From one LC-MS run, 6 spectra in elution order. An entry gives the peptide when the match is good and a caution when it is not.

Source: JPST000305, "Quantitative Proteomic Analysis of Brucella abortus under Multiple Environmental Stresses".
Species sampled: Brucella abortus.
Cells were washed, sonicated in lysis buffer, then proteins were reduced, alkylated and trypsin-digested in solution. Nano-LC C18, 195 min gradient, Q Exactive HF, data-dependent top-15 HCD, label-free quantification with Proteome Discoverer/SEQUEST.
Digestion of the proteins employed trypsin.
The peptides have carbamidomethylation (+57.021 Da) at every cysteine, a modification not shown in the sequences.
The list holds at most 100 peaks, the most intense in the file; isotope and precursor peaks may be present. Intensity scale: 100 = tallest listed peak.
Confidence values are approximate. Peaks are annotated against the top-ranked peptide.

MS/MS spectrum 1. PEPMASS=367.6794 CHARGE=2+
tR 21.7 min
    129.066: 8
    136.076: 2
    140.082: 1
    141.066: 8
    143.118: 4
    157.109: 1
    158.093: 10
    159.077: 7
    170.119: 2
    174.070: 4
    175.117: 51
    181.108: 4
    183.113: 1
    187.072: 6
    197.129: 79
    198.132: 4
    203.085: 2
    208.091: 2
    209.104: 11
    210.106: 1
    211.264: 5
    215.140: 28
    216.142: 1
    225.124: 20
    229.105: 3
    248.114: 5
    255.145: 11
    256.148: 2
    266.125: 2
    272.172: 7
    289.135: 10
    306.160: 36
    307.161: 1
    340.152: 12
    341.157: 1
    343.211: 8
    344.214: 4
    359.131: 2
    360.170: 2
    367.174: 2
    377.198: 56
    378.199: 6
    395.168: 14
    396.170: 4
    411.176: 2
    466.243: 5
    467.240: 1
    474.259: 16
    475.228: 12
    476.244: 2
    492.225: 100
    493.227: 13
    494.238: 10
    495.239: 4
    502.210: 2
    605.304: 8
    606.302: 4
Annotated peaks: no ion series assigned
Likeliest peptide: unassigned
Neutral mass: 733.344 Da

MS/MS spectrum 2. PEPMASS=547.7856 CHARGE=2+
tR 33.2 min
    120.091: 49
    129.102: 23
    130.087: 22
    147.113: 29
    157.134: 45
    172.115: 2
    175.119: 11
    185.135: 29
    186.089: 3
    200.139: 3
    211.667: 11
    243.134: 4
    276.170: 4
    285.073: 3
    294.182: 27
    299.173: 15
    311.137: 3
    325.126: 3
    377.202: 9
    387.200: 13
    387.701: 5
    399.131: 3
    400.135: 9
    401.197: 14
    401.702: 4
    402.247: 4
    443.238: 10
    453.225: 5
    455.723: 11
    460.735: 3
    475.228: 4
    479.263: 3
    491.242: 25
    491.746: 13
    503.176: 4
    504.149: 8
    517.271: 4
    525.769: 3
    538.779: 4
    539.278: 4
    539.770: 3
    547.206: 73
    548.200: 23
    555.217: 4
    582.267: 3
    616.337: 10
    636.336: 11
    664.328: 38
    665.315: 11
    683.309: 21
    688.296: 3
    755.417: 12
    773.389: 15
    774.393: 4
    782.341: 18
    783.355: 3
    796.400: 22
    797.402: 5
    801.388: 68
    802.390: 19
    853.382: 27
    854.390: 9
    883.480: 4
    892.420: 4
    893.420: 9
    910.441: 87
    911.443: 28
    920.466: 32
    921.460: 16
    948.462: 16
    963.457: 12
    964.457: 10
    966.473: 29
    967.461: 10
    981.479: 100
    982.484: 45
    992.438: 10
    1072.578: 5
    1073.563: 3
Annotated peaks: no ion series assigned
Likeliest peptide: unassigned
Neutral mass: 1093.557 Da

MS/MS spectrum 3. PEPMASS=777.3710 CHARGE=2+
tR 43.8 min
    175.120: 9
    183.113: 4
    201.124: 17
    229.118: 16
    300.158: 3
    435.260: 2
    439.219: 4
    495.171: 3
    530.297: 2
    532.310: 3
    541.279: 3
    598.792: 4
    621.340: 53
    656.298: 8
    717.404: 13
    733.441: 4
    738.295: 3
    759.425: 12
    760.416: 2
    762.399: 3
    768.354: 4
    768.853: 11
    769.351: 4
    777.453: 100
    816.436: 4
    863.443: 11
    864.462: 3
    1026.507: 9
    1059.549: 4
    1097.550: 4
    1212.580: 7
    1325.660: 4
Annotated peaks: no ion series assigned
Likeliest peptide: unknown
Neutral mass: 1552.727 Da

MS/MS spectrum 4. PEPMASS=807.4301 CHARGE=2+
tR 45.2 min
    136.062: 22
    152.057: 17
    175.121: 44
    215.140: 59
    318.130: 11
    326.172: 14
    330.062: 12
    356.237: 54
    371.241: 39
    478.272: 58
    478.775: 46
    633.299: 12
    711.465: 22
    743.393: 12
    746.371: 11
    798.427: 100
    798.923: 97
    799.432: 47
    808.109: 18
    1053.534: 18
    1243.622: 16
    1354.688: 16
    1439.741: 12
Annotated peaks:
175.121,y1
215.140,a2
326.172,b3-H2O
371.241,y3
478.272,y8++
478.775,y8++ isotope
711.465,y6
798.427,precursor-H2O++
798.923,precursor-H2O++ isotope
799.432,precursor-H2O++ 2nd isotope
1053.534,y9-NH3
1243.622,b11
1354.688,y12-NH3
1439.741,b13
Likeliest peptide: EITSLDEDALRPVR
ID confidence: probable, 90%
Molecular formula: C68H116N20O25; Species: Brucella abortus; Neutral mass: 1612.846 Da; Order not fixed by the main ion series: E1-D6, E7-D8, A9-R11, P12-V13

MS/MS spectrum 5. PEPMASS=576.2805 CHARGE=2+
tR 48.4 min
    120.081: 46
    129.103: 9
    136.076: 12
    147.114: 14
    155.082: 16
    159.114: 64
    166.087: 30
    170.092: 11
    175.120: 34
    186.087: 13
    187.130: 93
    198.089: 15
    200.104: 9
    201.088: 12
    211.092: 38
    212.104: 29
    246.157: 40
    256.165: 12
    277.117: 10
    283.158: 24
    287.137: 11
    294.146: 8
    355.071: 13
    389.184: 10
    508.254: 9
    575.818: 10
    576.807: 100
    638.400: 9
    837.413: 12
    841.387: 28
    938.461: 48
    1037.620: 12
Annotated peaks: no ion series assigned
Likeliest peptide: unidentified
Neutral mass: 1150.546 Da

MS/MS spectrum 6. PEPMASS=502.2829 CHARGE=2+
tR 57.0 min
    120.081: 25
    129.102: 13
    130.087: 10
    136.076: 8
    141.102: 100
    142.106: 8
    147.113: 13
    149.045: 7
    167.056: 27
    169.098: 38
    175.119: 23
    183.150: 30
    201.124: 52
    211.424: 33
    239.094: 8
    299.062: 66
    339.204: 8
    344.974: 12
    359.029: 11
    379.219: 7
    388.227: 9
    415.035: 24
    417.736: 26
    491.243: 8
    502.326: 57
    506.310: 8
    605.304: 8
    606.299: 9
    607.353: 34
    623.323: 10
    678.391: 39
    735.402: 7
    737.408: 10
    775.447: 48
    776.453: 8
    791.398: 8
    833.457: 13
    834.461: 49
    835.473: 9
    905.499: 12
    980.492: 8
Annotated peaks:
120.081,imm(F)
175.119,y1
201.124,a2
379.219,y7-H2O++
388.227,y7++
506.310,y4
607.353,y5
678.391,y6
775.447,y7
776.453,y7 isotope
Likeliest peptide: DIPATALFR
ID confidence: probable, 90%
Molecular formula: C46H74N12O13; Species: Brucella abortus; Neutral mass: 1002.551 Da; Order not fixed by the main ion series: D1-I2, A6-F8